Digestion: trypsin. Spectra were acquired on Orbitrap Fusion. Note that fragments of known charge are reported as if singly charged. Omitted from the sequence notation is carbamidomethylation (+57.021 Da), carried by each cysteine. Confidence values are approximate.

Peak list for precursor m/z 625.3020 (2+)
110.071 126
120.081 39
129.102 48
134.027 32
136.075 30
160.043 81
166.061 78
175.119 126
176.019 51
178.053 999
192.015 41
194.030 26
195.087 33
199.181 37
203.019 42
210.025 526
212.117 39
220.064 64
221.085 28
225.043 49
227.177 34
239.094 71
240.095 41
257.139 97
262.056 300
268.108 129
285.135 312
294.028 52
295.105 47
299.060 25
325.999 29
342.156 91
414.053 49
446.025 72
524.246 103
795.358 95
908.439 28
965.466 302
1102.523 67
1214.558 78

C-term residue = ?
R, that is, arginine.

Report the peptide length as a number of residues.
Residue count: 11.

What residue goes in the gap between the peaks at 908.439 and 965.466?
The gap equals 57.027 and corresponds to glycine (G), which has a residue mass of 57.021.

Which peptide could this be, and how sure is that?
FHGLGVDAYDR
Estimated probability: 0.99

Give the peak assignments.
* 110.071 = imm. H
* 120.081 = imm. F
* 136.075 = imm. Y
* 175.119 = y1
* 257.139 = a2
* 285.135 = b2
* 342.156 = b3
* 524.246 = y4
* 795.358 = y7
* 908.439 = y8
* 965.466 = y9
* 1102.523 = y10

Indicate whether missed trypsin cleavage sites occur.
Zero.

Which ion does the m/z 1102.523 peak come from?
The ion observed at m/z 1102.523 is y10. It represents the last 10 residues (HGLGVDAYDR), charge 1+.